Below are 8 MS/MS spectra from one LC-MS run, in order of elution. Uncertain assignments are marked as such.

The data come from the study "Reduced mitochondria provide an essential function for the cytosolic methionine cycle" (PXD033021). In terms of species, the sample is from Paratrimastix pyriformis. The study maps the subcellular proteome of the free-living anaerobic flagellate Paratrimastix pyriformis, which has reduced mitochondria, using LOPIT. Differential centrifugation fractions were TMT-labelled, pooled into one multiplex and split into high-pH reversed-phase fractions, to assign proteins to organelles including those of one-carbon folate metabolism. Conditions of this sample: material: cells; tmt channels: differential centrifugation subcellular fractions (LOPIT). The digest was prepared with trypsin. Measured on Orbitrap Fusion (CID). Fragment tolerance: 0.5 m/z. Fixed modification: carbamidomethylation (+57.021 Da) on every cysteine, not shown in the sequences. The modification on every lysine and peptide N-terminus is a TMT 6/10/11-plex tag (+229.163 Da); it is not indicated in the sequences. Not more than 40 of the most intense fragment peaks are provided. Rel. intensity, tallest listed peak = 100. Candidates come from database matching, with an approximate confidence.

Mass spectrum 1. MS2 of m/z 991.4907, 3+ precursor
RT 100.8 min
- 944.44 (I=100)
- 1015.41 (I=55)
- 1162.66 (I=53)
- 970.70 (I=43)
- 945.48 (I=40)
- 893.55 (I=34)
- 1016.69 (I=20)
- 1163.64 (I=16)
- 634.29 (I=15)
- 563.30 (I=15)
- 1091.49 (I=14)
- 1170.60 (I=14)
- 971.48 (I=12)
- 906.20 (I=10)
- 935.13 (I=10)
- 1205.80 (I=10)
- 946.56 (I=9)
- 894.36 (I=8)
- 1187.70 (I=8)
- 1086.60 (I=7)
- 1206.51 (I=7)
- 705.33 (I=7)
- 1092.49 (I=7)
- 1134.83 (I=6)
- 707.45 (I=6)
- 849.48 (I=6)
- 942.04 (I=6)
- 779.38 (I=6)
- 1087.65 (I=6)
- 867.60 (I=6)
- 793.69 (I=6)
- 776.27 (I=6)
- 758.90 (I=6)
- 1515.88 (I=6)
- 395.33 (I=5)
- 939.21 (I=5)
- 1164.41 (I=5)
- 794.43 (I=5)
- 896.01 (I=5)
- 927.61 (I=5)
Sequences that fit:
  Q(+0.98)MATNWEAPQQAQATAAPAAAAPAPAAH [50%]
  QMATN(+0.98)WEAPQQAQATAAPAAAAPAPAAH [40%]
The doubt is over which residue is modified.
Peaks accounted for (top candidate):
395.33 → y(4)
563.30 → y(6)
634.29 → y(7)
705.33 → y(8)
893.55 → b(14) 2+
906.20 → y(20) 2+
935.13 → b(15)-H2O 2+
944.44 → y(11)
945.48 → y(11) iso1
970.70 → b(16)-H2O 2+
1015.41 → y(12) or b(17) 2+
1086.60 → y(13)
1087.65 → y(13) iso1
1091.49 → b(7)
1092.49 → b(7) iso1
1134.83 → b(20) 2+
1162.66 → b(8)
1163.64 → b(8) iso1
1187.70 → y(14)
1205.80 → b(22) 2+
1206.51 → y(25) 2+
1515.88 → b(11)

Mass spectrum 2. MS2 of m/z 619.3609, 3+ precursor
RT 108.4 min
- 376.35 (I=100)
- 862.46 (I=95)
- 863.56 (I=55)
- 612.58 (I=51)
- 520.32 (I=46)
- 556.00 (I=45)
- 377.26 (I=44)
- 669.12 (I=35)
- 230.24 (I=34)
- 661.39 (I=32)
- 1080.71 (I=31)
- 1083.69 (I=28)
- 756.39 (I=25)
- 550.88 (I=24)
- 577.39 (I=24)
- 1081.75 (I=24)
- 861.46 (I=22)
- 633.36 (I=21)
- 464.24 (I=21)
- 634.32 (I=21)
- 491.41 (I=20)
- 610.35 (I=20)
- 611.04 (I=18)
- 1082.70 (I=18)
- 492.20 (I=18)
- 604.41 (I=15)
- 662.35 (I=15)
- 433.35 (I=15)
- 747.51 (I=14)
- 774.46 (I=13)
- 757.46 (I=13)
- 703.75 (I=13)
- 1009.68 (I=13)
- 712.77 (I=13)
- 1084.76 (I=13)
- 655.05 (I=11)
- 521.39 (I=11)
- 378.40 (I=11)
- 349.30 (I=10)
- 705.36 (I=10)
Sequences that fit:
  Q(+0.98)LFHPEQLISGK [85%]
  QLFHPEQ(+0.98)LISGK [5%]
The doubt is over which residue is modified.
Elemental formula: C80[13C]8H140N18[15N]2O23; Theoretical neutral mass: 1855.0609 Da; Cleavages seen: 6 of 11
Peaks accounted for (top candidate):
376.35 → y(1)
433.35 → y(2)
520.32 → y(3)
521.39 → y(3) iso1
550.88 → y(8) 2+
556.00 → b(7) 2+
610.35 → y(9)-H2O 2+
612.58 → b(8) 2+
633.36 → y(4)
669.12 → b(9) 2+
712.77 → b(10) 2+
756.39 → b(4)
757.46 → b(4) iso1

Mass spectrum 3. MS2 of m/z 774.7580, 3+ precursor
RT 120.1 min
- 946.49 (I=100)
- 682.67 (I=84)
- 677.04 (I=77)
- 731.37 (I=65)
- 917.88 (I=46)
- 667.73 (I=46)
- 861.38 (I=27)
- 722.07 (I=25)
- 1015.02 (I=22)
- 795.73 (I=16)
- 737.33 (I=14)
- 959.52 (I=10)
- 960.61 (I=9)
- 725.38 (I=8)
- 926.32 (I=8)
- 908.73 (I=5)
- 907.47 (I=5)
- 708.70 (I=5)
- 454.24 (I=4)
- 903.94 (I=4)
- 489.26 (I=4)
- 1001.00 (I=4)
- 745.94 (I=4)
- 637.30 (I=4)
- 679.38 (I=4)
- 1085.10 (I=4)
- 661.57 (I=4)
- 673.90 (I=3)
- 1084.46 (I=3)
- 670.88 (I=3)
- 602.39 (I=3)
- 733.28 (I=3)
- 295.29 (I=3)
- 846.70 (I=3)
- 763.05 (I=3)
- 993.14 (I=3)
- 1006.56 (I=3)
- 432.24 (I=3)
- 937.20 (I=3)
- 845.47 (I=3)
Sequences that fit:
  TFNSVEVKPEMIGHYL [99%]
Elemental formula: C101[13C]8H170N22[15N]2O29S; Theoretical neutral mass: 2321.2495 Da; Cleavages seen: 9 of 15
Peaks accounted for:
295.29 → y(2)
432.24 → y(3)
489.26 → y(4)
602.39 → y(5)
677.04 → b(14) 3+
679.38 → b(4)
682.67 → b(8) 2+
708.70 → y(10) 2+
722.07 → b(9)-H2O 2+
725.38 → b(15)-H2O 3+ or b(15)-NH3 3+
731.37 → b(9) 2+ or b(15) 3+
733.28 → y(6)
795.73 → b(10) 2+
861.38 → b(11) 2+
907.47 → b(6)
917.88 → b(12) 2+
946.49 → b(13) 2+
959.52 → y(8)
1006.56 → b(7)
1015.02 → b(14) 2+

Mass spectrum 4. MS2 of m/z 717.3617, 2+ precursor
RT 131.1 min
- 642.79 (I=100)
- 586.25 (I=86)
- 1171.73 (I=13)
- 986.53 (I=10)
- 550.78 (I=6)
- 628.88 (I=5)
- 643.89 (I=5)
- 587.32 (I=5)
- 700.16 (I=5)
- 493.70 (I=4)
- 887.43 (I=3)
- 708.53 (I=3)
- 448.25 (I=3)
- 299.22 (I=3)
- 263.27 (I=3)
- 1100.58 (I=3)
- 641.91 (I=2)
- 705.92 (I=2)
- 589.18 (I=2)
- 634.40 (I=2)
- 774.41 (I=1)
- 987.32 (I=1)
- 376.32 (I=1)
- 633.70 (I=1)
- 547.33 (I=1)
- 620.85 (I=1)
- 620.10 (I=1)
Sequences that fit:
  ENEGDLVNAIM [90%]
Elemental formula: C57[13C]4H101N14[15N]O22S; Theoretical neutral mass: 1432.7071 Da; Cleavages seen: 5 of 10
Peaks accounted for:
263.27 → y(2)
448.25 → y(4)
708.53 → parent-H2O 2+
774.41 → b(5)
887.43 → b(6)
986.53 → b(7)
1100.58 → b(8)
1171.73 → b(9)

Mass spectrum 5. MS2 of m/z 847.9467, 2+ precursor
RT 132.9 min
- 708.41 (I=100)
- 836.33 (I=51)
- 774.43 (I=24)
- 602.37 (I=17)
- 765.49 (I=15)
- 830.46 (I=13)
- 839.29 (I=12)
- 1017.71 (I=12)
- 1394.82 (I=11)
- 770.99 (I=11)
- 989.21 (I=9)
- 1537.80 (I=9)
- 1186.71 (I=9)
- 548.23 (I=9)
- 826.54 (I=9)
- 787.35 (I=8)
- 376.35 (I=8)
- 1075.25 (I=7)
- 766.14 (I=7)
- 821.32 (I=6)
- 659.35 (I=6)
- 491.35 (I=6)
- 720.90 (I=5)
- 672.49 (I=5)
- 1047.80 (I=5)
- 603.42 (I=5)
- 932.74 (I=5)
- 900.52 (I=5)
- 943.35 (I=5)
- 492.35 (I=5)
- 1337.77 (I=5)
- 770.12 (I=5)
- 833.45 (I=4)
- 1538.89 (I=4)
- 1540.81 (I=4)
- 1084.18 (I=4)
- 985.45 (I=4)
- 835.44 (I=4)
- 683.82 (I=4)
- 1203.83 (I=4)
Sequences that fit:
  AGPFGQIFRPDNF [99%]
Elemental formula: C77[13C]4H116N19[15N]O20; Theoretical neutral mass: 1693.8779 Da; Cleavages seen: 10 of 12
Peaks accounted for:
602.37 → b(4)
603.42 → b(4) iso1
659.35 → b(5)
708.41 → b(11) 2+
765.49 → b(12) 2+
787.35 → b(6)
839.29 → parent-H2O 2+
900.52 → b(7)
1047.80 → b(8)
1186.71 → b(9)-NH3
1203.83 → b(9)
1337.77 → y(11)
1394.82 → y(12)

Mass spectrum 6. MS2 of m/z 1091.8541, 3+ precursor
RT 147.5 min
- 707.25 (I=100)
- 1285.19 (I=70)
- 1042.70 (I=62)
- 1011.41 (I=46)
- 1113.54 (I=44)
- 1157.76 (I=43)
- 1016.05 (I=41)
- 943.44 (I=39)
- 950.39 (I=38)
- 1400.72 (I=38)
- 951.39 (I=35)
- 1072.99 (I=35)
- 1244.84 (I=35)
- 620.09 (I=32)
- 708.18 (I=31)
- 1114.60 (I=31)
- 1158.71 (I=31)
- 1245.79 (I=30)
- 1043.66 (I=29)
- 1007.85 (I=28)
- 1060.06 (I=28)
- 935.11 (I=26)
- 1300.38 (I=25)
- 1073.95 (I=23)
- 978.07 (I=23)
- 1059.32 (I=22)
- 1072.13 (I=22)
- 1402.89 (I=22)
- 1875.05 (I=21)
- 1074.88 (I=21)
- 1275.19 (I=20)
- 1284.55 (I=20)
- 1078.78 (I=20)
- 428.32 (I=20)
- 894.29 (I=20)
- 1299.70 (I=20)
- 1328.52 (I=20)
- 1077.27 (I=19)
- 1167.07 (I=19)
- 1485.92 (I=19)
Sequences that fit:
  VVVSN(+0.98)TLVDSPCCLVTGEYGWSANMER [80%]
  other [20%]
Peaks accounted for:
428.32 → b(2)
620.09 → y(5)
707.25 → y(6)
708.18 → y(6) iso1
943.44 → b(7)
950.39 → y(8)
1007.85 → b(17)-H2O 2+
1042.70 → b(8)
1043.66 → b(8) iso1
1059.32 → y(18) 2+
1072.13 → b(18)-H2O 2+
1113.54 → y(9)
1114.60 → y(9) iso1
1157.76 → b(9)
1158.71 → b(9) iso1
1244.84 → b(10)
1245.79 → b(10) iso1
1275.19 → b(21)-H2O 2+
1284.55 → b(21) 2+
1299.70 → y(11)
1400.72 → y(12)
1485.92 → b(25) 2+

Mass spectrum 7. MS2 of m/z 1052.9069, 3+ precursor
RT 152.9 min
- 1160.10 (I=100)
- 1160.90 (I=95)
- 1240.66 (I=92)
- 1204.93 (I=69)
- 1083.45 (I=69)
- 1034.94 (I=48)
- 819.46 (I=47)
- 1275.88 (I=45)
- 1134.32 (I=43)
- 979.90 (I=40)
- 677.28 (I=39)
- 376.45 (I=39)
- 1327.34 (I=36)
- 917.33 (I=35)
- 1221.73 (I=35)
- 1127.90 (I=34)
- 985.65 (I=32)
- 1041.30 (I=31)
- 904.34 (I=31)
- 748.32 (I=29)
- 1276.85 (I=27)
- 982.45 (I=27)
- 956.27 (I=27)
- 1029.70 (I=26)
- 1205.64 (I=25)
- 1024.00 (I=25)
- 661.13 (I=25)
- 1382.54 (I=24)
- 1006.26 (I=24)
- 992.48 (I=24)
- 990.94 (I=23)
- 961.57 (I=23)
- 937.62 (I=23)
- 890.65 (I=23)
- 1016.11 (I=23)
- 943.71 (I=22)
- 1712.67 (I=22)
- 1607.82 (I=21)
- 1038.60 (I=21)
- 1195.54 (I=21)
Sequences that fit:
  LFAAFSPLTGASSGAATAATAATAAAATEK at M+1 [60%]
  other [40%]
Peaks accounted for:
376.45 → y(1)
677.28 → y(4)
748.32 → y(5)
819.46 → y(6)
890.65 → b(17) 2+ or y(7)
961.57 → y(20) 2+ or b(19) 2+
1038.60 → b(21)-H2O 2+
1083.45 → b(22) 2+
1160.10 → b(24)-H2O 2+
1195.54 → b(25)-H2O 2+
1204.93 → b(25) 2+
1275.88 → b(27) 2+
1607.82 → b(15)

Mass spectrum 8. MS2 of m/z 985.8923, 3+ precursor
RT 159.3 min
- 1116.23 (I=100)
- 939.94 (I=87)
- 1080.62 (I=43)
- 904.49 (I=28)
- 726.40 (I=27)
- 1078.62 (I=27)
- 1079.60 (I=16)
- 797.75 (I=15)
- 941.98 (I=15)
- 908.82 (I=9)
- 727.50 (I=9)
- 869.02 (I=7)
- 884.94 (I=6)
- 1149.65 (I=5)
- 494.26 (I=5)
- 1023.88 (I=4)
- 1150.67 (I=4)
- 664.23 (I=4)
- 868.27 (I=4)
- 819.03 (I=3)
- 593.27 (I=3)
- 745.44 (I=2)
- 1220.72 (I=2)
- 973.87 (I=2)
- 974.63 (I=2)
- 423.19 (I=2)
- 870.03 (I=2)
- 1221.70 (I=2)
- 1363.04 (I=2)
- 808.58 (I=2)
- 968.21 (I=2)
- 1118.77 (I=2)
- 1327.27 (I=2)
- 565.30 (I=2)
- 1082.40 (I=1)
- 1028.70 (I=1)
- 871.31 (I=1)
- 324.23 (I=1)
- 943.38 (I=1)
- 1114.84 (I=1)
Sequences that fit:
  KLIGDNNLYFVAAPALAPPEVAVD [90%]
Elemental formula: C132[13C]8H221N29[15N]2O38; Theoretical neutral mass: 2954.6523 Da; Cleavages seen: 9 of 23
Peaks accounted for:
664.23 → b(8) 2+
726.40 → y(7)
727.50 → y(7) iso1
745.44 → b(9) 2+
819.03 → b(10) 2+
904.49 → b(12) 2+
939.94 → b(13) 2+
1023.88 → b(15) 2+
1078.62 → y(11)
1079.60 → y(11) iso1
1080.62 → b(16) 2+
1149.65 → y(12)
1150.67 → y(12) iso1
1220.72 → y(13)
1221.70 → y(13) iso1